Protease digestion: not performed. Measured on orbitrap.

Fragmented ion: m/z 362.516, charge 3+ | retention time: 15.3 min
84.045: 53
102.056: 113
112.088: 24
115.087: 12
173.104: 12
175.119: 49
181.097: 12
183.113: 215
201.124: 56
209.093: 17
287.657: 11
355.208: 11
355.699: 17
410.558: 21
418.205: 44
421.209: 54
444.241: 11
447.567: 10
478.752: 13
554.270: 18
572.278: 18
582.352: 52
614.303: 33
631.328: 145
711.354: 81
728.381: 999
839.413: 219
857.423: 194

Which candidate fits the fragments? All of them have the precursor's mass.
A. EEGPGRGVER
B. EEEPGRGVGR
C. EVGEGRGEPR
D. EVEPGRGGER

Answer D: EVEPGRGGER. Counting the matched b and y ions gives 2 for A, 2 for B, 3 for C and 8 for D.

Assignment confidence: 99%
Fragment assignments:
84.045,Imm-E-H2O
102.056,a1
112.088,Imm-R-NH3
175.119,y1
181.097,y3++
201.124,a2
287.657,y5++
418.205,y4
478.752,y9++
554.270,int(PGRGGE)
614.303,y6-NH3
631.328,y6
711.354,y7-NH3
728.381,y7
839.413,y8-H2O
857.423,y8